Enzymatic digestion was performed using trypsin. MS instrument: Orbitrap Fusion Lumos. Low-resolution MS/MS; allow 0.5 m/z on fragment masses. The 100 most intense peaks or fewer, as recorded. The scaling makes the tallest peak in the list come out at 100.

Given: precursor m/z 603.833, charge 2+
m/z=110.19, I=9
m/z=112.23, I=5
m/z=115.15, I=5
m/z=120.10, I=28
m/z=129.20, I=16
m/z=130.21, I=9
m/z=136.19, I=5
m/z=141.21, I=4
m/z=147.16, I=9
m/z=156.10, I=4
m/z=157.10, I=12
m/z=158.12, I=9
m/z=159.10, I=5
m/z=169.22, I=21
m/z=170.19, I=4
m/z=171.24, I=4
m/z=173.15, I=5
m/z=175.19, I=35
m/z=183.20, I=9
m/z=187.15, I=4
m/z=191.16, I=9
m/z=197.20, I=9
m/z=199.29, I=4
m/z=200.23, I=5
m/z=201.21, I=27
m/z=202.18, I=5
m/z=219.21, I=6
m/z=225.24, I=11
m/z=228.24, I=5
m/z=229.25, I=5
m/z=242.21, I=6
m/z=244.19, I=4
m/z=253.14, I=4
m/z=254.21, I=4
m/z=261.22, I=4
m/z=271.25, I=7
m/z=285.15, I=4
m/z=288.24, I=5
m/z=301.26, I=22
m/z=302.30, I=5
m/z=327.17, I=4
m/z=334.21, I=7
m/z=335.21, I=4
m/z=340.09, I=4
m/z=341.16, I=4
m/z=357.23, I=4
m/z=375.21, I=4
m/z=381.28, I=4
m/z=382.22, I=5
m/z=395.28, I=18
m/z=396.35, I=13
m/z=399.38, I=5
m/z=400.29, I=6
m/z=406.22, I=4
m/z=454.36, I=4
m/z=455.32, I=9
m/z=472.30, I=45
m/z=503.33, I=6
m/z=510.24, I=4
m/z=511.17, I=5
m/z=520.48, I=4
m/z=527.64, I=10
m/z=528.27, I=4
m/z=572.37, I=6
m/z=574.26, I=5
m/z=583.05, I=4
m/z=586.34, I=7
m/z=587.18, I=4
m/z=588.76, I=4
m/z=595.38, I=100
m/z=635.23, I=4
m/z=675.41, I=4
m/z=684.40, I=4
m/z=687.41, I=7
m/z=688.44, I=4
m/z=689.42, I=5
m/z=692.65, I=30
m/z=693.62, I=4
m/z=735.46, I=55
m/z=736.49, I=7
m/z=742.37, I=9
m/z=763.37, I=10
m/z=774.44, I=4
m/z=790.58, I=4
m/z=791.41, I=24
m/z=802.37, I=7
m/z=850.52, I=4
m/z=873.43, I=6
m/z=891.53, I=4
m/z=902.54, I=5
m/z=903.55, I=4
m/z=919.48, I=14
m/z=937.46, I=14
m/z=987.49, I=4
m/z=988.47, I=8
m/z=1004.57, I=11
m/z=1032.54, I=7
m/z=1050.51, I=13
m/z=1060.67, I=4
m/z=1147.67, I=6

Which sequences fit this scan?
#1 RLSDYGVQLR (confidence 99%)

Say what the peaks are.
y1	175.19
y2	288.24
y5	572.37
y6	735.46
y7	850.52
y8	937.46
y9	1050.51
b3	357.23
b4	472.30
b7	791.41
b8	919.48
y1-18	157.10
y2-17	271.25
b2-17	253.14
b4-18	454.36
b4-17	455.32
b6-17	675.41
b7-17	774.44
b8-17	902.54
a1	129.20
a2	242.21
a8	891.53
a9	1004.57
imm(Y)	136.19
y6+i	736.49
b8-17+i	903.55